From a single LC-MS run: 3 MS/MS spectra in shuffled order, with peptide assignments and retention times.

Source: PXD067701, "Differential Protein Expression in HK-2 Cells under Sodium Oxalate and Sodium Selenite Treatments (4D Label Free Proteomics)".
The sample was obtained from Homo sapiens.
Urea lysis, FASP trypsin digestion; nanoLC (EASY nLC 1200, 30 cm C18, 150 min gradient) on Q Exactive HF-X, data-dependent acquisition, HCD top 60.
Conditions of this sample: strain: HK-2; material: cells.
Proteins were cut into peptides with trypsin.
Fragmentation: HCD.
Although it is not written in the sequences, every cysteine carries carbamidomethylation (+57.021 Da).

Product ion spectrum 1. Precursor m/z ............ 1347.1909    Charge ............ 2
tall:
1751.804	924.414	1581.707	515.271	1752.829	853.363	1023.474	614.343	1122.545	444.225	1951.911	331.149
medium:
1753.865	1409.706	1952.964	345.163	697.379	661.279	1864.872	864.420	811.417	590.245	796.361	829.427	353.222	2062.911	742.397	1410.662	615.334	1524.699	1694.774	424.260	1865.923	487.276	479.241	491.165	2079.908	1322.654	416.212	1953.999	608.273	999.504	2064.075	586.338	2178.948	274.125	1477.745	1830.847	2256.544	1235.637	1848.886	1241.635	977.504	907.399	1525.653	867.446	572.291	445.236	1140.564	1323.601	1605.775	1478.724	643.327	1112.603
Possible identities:
  AVCLAVQSIGIGDSSIVVAGGMENMSK, 0.99
Fragment assignments: 274.13 [internal-CL]; 331.15 [b(3)+]; 345.16 [internal-CLA]; 444.23 [b(4)+]; 487.28 [a(5)+]; 515.27 [b(5)+]; 586.34 [a(6)+]; 608.27 [y(5)+]; 614.34 [b(6)+]; 742.40 [b(7)+]; 811.42 [b(8)-H2O+]; 829.43 [b(8)+]; 853.36 [y(8)+]; 924.41 [y(9)+]; 1023.47 [y(10)+]; 1112.60 [b(11)+]; 1122.55 [y(11)+]; 1235.64 [y(12)+]; 1322.65 [y(13)+]; 1409.71 [y(14)+]; 1524.70 [y(15)+]; 1581.71 [y(16)+]; 1751.80 [y(18)+]; 1951.91 [y(20)+]
Elution time: 122.2 minutes

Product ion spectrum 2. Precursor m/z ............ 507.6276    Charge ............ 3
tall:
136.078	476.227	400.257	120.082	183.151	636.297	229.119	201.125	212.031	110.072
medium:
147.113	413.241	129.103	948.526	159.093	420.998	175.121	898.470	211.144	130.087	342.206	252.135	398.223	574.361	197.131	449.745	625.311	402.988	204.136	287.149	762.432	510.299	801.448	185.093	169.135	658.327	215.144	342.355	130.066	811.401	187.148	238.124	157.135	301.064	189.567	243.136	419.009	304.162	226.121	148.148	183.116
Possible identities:
  VELAPLPSWQPVGK, 0.99
Fragment assignments: 129.10 [y(1)-H2O+]; 130.09 [y(1)-NH3+]; 147.11 [y(1)+]; 159.09 [W immonium]; 201.13 [a(2)+]; 204.14 [y(2)+]; 229.12 [b(2)+]; 342.21 [b(3)+]; 400.26 [y(4)+]; 413.24 [b(4)+]; 449.75 [y(8)++]; 510.30 [b(5)+]; 898.47 [y(8)+]
Elution time: 89.2 minutes

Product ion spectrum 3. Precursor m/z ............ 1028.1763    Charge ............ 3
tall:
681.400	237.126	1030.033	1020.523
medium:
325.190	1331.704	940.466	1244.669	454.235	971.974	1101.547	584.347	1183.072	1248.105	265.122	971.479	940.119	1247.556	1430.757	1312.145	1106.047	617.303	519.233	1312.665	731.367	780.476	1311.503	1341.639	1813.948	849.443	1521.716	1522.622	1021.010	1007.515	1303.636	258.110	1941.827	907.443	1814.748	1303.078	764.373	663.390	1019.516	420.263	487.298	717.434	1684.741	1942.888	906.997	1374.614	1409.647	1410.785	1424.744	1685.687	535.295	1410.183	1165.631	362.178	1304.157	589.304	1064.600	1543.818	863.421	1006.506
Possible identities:
  TYPVQEYFLEDCIQMTHFVPPPKDK, 0.99
Fragment assignments: 237.13 [a(2)+]; 265.12 [b(2)+]; 325.19 [internal-PVQ]; 362.18 [b(3)+]; 420.26 [internal-PPPK]; 454.24 [internal-PVQE]; 487.30 [y(4)+]; 535.30 [internal-PPPKD]; 584.35 [y(5)+]; 589.30 [b(5)+]; 617.30 [internal-PVQEY]; 663.39 [y(6)-H2O+]; 681.40 [y(6)+]; 764.37 [internal-PVQEYF]; 780.48 [y(7)+]; 849.44 [y(14)++]; 971.48 [y(16)++]; 971.97 [y(16)++ iso1]; 1019.52 [y(17)-NH3++]; 1064.60 [y(9)+]; 1101.55 [y(18)++]; 1165.63 [y(10)+]; 1183.07 [y(19)++]; 1424.74 [y(12)+]
Elution time: 104.6 minutes